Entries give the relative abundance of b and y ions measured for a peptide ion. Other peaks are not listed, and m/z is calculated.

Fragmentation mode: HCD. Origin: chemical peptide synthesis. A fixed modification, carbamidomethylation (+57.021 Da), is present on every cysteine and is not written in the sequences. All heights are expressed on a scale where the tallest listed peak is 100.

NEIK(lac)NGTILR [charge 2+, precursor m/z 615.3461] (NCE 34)
175.119 31 y1
244.093 54 b2
288.203 8 y2
357.177 19 b3
401.287 5 y3
437.261 5 y7²⁺
493.803 4 y8²⁺
502.335 5 y4
557.293 3 b4
559.356 28 y5
673.399 85 y6
873.515 100 y7
986.599 54 y8
1115.642 2 y9

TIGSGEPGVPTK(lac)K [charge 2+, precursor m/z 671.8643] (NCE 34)
147.113 32 y1
215.139 20 b2
272.160 7 b3
347.229 13 y2
399.740 9 y7²⁺
448.277 4 y3
545.257 3 b6
545.329 100 y4
642.309 1 b7
644.398 4 y5
701.419 4 y6
798.472 85 y7
927.515 3 y8
984.536 9 y9
1071.568 6 y10
1128.589 45 y11

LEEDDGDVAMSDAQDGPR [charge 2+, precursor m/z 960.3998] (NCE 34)
175.119 15 y1
243.134 100 b2
329.193 28 y3
372.177 79 b3
845.375 11 y8
976.415 10 y9
1047.452 11 y10

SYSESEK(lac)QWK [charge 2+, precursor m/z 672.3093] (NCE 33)
147.113 24 y1
251.103 41 b2
333.192 22 y2
338.135 11 b3
439.224 3 y6²⁺
461.251 16 y3
661.367 27 y4
790.409 22 y5
877.441 66 y6
1006.484 24 y7
1093.516 100 y8

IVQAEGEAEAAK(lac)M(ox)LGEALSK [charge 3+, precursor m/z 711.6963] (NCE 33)
147.113 33 y1
213.160 34 b2
234.145 78 y2
341.218 40 b3
347.229 30 y3
412.255 11 b4
418.266 38 y4
432.728 4 y8²⁺
532.786 25 y9²⁺
541.298 14 b5
547.309 14 y5
568.305 5 y10²⁺
598.320 4 b6
604.330 100 y6
717.414 77 y7
727.362 25 b7
798.399 22 b8
864.450 79 y8
927.442 23 b9
998.479 18 b10
1064.566 45 y9
1069.516 22 b11
1135.603 29 y10
1206.640 22 y11
1269.632 4 b12
1335.682 10 y12
1406.720 7 y13